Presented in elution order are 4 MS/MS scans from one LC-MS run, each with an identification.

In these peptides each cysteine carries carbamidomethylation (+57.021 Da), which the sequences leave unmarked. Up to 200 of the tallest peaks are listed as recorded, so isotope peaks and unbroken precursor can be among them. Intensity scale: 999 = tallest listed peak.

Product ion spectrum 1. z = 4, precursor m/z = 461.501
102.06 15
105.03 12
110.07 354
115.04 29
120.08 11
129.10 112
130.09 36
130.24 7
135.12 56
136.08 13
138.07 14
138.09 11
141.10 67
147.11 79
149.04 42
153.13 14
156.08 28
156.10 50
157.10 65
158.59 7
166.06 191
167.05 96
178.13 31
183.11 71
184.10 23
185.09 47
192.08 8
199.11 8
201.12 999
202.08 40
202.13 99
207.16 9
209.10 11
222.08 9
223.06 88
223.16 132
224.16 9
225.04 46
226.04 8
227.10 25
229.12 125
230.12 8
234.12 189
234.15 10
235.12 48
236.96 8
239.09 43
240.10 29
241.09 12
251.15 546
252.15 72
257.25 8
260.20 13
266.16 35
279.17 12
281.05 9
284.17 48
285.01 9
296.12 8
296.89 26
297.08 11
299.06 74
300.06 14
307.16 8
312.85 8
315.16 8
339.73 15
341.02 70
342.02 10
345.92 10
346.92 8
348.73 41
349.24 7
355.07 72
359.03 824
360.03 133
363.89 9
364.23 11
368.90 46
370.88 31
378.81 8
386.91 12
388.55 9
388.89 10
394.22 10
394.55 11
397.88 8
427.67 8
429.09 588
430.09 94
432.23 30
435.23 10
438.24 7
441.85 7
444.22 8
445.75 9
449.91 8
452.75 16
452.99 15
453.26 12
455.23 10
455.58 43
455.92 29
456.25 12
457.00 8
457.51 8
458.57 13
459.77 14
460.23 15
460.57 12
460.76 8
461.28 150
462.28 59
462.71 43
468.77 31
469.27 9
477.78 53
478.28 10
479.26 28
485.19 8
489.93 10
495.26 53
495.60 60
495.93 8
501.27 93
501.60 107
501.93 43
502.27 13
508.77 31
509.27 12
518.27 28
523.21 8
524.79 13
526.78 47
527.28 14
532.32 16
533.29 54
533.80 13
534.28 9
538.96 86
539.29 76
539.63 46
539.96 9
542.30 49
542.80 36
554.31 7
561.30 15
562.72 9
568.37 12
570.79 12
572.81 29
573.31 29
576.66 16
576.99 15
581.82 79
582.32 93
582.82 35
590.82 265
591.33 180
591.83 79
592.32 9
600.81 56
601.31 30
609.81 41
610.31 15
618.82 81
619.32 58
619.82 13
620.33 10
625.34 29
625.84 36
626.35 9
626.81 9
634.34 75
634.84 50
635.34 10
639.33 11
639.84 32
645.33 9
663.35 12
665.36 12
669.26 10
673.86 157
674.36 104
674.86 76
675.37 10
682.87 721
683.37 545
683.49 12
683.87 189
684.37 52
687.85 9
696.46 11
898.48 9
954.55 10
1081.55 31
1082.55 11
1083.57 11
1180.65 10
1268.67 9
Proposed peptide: DLLHPSPEEEKRKHK [0.99]
Peak identities: 102.06 is E immonium, 110.07 is H immonium, 129.10 is y1-H2O, 130.09 is y1-NH3, 147.11 is y1, 157.10 is int(PS-CO), 185.09 is int(PS), 199.11 is int(PE-CO), 201.12 is a2, 202.13 is a2 iso1, 223.16 is int(LH-CO), 224.16 is int(LH-CO) iso1, 227.10 is int(PE), 229.12 is b2, 230.12 is b2 iso1, 235.12 is int(HP), 251.15 is int(LH), 252.15 is int(LH) iso1, 266.16 is y2-H2O, 284.17 is y2, 348.73 is y5(2+), 349.24 is y5(2+) iso1, 364.23 is int(LLH), 394.22 is y9(3+), 394.55 is y9(3+) iso1, 455.58 is y11(3+), 455.92 is y11(3+) iso1, 456.25 is y11(3+) iso2, 457.00 is p-H2O(4+), 468.77 is y7-H2O(2+), 469.27 is y7-H2O(2+) iso1, 477.78 is y7(2+), 478.28 is y7(2+) iso1, 479.26 is b4, 485.19 is int(PEEE), 501.27 is y12(3+), 501.60 is y12(3+) iso1, 501.93 is y12(3+) iso2, 502.27 is y12(3+) iso3, 533.29 is y8-H2O(2+), 533.80 is y8-H2O(2+) iso1, 538.96 is y13(3+), 539.29 is y13(3+) iso1, 539.63 is y13(3+) iso2, 539.96 is y13(3+) iso3, 542.30 is y8(2+), 542.80 is y8(2+) iso1, 568.37 is y4, 576.66 is y14(3+), 576.99 is y14(3+) iso1, 581.82 is y9-H2O(2+), 582.32 is y9-NH3(2+), 582.82 is y9-NH3(2+) iso1, 590.82 is y9(2+), 591.33 is y9(2+) iso1, 591.83 is y9(2+) iso2, 592.32 is y9(2+) iso3, 625.34 is y10-H2O(2+), 625.84 is y10-H2O(2+) iso1, 634.34 is y10(2+), 634.84 is y10(2+) iso1, 635.34 is y10(2+) iso2, 663.35 is b6, 673.86 is y11-H2O(2+), 674.36 is y11-H2O(2+) iso1, 674.86 is y11-H2O(2+) iso2, 682.87 is y11(2+), 683.37 is y11(2+) iso1, 683.87 is y11(2+) iso2, 684.37 is y11(2+) iso3, 696.46 is y5, 954.55 is y7, 1180.65 is y9

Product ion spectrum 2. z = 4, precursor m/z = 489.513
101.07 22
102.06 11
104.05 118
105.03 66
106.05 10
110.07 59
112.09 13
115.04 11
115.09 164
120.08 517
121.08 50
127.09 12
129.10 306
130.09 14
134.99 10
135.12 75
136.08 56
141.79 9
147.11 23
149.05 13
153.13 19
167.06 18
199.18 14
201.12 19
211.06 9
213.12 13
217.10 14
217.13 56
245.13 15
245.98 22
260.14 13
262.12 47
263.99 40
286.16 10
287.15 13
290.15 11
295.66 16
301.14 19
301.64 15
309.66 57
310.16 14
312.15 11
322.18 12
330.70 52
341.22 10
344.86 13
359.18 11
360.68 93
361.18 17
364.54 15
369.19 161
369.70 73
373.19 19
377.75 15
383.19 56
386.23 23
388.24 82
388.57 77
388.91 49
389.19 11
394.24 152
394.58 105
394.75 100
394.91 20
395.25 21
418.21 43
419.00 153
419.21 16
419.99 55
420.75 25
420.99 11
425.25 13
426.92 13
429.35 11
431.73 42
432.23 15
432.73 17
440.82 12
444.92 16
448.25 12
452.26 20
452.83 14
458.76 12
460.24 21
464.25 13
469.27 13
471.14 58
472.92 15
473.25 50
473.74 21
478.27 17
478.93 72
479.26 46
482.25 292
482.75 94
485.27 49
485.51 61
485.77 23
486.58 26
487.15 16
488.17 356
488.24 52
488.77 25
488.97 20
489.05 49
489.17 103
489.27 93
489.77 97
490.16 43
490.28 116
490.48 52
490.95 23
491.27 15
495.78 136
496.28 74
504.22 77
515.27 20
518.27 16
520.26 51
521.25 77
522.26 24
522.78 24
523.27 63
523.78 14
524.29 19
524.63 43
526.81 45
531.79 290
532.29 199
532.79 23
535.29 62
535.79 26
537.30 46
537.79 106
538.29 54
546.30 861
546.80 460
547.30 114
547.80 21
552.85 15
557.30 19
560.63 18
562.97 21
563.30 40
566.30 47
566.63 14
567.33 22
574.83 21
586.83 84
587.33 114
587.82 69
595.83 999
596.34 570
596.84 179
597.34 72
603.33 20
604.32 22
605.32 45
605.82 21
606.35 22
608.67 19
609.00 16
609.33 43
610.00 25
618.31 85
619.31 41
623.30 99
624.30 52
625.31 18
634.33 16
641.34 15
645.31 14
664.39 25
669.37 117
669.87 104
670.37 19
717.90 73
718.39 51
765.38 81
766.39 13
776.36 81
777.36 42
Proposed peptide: MKFNPFVTSDRSKNRK [0.99]
Peak identities: 104.05 is M immonium, 112.09 is R-NH3 immonium, 120.08 is F immonium, 121.08 is F immonium iso1, 129.10 is y1-H2O, 130.09 is y1-NH3, 147.11 is y1, 201.12 is int(VT), 217.13 is int(PF-CO), 245.13 is int(PF), 260.14 is b2, 262.12 is int(FN), 301.14 is b5-NH3(2+), 309.66 is b5(2+), 310.16 is b5(2+) iso1, 364.54 is y9(3+), 383.19 is b6(2+), 386.23 is y6-NH3(2+), 394.75 is y6(2+), 395.25 is y6(2+) iso1, 452.26 is y7(2+), 478.93 is y12(3+), 479.26 is y12(3+) iso1, 495.78 is y8(2+), 496.28 is y8(2+) iso1, 504.22 is b4-NH3, 521.25 is b4, 537.30 is y9-H2O(2+), 537.79 is y9-NH3(2+), 538.29 is y9-NH3(2+) iso1, 546.30 is y9(2+), 546.80 is y9(2+) iso1, 547.30 is y9(2+) iso2, 547.80 is y9(2+) iso3, 586.83 is y10-H2O(2+), 587.33 is y10-NH3(2+), 595.83 is y10(2+), 596.34 is y10(2+) iso1, 596.84 is y10(2+) iso2, 597.34 is y10(2+) iso3, 608.67 is y15(3+), 609.00 is y15(3+) iso1, 618.31 is b5, 619.31 is b5 iso1, 669.37 is y11(2+), 669.87 is y11(2+) iso1, 670.37 is y11(2+) iso2, 717.90 is y12(2+), 765.38 is b6, 766.39 is b6 iso1

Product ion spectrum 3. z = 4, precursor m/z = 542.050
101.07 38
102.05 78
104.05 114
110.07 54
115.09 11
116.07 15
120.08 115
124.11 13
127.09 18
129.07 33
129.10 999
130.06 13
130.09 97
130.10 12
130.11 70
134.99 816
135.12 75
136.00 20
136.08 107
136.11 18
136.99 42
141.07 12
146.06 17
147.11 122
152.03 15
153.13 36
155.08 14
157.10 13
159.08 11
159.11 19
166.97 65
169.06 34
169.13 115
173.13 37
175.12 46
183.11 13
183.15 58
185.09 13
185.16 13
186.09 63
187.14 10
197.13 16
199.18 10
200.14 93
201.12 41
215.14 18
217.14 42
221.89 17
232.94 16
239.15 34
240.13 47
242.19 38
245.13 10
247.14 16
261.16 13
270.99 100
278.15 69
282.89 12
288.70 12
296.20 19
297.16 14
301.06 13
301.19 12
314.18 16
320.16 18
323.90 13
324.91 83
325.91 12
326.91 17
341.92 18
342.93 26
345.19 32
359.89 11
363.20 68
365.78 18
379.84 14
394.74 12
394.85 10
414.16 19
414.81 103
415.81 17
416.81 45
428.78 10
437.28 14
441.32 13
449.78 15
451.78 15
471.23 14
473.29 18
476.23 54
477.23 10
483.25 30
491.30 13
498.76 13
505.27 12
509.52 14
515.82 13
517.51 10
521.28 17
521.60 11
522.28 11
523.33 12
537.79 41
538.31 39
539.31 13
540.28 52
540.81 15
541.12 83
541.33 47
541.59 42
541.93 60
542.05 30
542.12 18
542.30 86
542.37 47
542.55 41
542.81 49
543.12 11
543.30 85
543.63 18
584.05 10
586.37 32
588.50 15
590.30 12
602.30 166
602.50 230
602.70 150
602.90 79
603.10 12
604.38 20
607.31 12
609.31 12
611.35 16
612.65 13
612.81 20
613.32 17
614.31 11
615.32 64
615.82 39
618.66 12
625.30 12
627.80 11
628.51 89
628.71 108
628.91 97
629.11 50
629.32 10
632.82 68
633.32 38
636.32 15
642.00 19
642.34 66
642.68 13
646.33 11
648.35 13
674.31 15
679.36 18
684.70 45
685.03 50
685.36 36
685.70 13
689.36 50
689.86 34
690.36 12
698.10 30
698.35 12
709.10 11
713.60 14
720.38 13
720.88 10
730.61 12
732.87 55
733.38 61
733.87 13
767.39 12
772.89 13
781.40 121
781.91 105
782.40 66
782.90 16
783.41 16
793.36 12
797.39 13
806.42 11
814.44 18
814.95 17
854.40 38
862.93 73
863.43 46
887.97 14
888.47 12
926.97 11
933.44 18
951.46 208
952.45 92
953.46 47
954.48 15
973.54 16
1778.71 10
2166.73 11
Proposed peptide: LKAKYPSLGQKPGGSDFLMK [0.99]
Peak identities: 101.07 is Q immonium, 104.05 is M immonium, 120.08 is F immonium, 129.10 is y1-H2O, 130.09 is y1-NH3, 136.08 is Y immonium, 147.11 is y1, 242.19 is b2, 278.15 is y2, 296.20 is b3-NH3, 301.19 is b8(3+), 314.18 is int(GQK), 363.20 is int(AKY), 394.74 is b7(2+), 414.16 is int(PGGSD), 441.32 is b4, 476.23 is y9(2+), 483.25 is int(PSLGQ), 491.30 is int(KAKY), 521.28 is y15(3+), 537.79 is p-NH3(4+), 538.31 is y4, 539.31 is y4 iso1, 540.28 is y10(2+), 542.05 is p(4+), 586.37 is b5-H2O, 604.38 is b5, 611.35 is int(PSLGQK), 632.82 is y12(2+), 633.32 is y12(2+) iso1, 642.00 is y18(3+), 684.70 is y19(3+), 685.03 is y19(3+) iso1, 685.36 is y19(3+) iso2, 685.70 is y19(3+) iso3, 689.36 is y13(2+), 689.86 is y13(2+) iso1, 690.36 is y13(2+) iso2, 732.87 is y14(2+), 733.38 is y14(2+) iso1, 733.87 is y14(2+) iso2, 772.89 is y15-NH3(2+), 781.40 is y15(2+), 781.91 is y15(2+) iso1, 782.40 is y15(2+) iso2, 782.90 is y15(2+) iso3, 797.39 is y7, 814.44 is b16(2+), 854.40 is y8, 862.93 is y16(2+), 863.43 is y16(2+) iso1, 887.97 is b17(2+), 888.47 is b17(2+) iso1, 926.97 is y17(2+), 933.44 is y9-H2O, 951.46 is y9, 952.45 is y9 iso1, 953.46 is y9 iso2

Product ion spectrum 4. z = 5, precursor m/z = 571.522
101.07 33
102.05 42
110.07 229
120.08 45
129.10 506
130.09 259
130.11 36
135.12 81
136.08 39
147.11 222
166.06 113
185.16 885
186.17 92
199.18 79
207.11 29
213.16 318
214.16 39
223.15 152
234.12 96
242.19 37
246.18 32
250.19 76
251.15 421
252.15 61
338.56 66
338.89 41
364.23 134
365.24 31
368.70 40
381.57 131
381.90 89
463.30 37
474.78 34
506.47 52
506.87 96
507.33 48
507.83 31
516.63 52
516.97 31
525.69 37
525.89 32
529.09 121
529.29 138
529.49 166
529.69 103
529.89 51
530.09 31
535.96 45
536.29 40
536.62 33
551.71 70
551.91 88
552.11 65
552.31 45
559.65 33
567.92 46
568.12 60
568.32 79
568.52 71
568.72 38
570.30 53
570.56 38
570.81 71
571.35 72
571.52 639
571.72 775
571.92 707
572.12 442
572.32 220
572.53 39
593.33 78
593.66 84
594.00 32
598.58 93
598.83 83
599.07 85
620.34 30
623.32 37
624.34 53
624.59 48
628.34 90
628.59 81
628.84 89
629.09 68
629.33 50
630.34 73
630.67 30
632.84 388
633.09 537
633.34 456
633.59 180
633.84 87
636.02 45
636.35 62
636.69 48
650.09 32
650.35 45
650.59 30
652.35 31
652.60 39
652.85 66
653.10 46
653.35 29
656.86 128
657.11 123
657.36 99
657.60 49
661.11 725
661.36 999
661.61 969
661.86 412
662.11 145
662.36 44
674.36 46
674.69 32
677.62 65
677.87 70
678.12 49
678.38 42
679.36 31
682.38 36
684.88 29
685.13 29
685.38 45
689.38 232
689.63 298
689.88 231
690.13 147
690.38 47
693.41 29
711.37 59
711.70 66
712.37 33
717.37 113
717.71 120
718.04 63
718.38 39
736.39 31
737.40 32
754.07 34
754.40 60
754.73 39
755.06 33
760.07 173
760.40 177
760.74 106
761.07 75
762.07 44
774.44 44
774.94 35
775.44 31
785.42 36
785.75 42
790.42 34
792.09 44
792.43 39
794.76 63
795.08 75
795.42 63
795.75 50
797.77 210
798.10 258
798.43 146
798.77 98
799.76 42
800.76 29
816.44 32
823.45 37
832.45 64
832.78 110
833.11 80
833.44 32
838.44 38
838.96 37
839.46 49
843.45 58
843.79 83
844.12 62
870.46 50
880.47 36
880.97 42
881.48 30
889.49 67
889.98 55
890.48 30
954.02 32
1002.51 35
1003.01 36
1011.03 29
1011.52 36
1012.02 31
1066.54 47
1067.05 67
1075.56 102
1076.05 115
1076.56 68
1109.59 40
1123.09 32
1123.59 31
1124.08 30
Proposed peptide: VILHLKEDQTEYLEERRVKEVVK [0.99]
Peak identities: 101.07 is Q immonium, 102.05 is E immonium, 110.07 is H immonium, 129.10 is y1-H2O, 130.09 is y1-NH3, 130.11 is y1-H2O iso1, 136.08 is Y immonium, 147.11 is y1, 185.16 is a2, 186.17 is a2 iso1, 213.16 is b2, 214.16 is b2 iso1, 246.18 is y2, 338.56 is y8(3+), 338.89 is y8(3+) iso1, 364.23 is int(ILH), 365.24 is int(ILH) iso1, 381.57 is y9(3+), 381.90 is y9(3+) iso1, 463.30 is b4, 474.78 is b8(2+), 506.47 is y20(5+), 507.33 is y8(2+), 516.63 is y12(3+), 516.97 is y12(3+) iso1, 529.09 is y21(5+), 529.29 is y21(5+) iso1, 529.49 is y21(5+) iso2, 529.69 is y21(5+) iso3, 551.71 is y22(5+), 551.91 is y22(5+) iso1, 552.11 is y22(5+) iso2, 552.31 is y22(5+) iso3, 559.65 is y13(3+), 567.92 is p-H2O(5+), 568.12 is p-NH3(5+), 568.32 is p-NH3(5+) iso1, 568.52 is p-NH3(5+) iso2, 568.72 is p-NH3(5+) iso3, 571.52 is p(5+), 571.72 is p(5+) iso1, 571.92 is p(5+) iso2, 572.12 is p(5+) iso3, 593.33 is y14(3+), 593.66 is y14(3+) iso1, 594.00 is y14(3+) iso2, 636.02 is y15(3+), 636.35 is y15(3+) iso1, 636.69 is y15(3+) iso2, 674.36 is y16(3+), 674.69 is y16(3+) iso1, 717.37 is y17(3+), 717.71 is y17(3+) iso1, 718.04 is y17(3+) iso2, 760.07 is y18(3+), 760.40 is y18(3+) iso1, 760.74 is y18(3+) iso2, 761.07 is y18(3+) iso3, 774.44 is y12(2+), 774.94 is y12(2+) iso1, 775.44 is y12(2+) iso2, 797.77 is y19(3+), 798.10 is y19(3+) iso1, 798.43 is y19(3+) iso2, 798.77 is y19(3+) iso3, 838.96 is y13(2+), 839.46 is y13(2+) iso1, 843.45 is y20(3+), 843.79 is y20(3+) iso1, 844.12 is y20(3+) iso2, 889.49 is y14(2+), 889.98 is y14(2+) iso1, 890.48 is y14(2+) iso2, 1002.51 is y16-NH3(2+), 1003.01 is y16-NH3(2+) iso1, 1011.03 is y16(2+), 1011.52 is y16(2+) iso1, 1012.02 is y16(2+) iso2, 1066.54 is y17-H2O(2+), 1067.05 is y17-NH3(2+), 1075.56 is y17(2+)

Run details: The sample was prepared from Homo sapiens. Q-Exactive Plus LC-MS/MS proteomics of cell lysate; S1-S4 are fractions or sample sets, with 'Neg' and 'Pos' probably denoting set labels. Digested with trypsin. Fragmentation mode: HCD.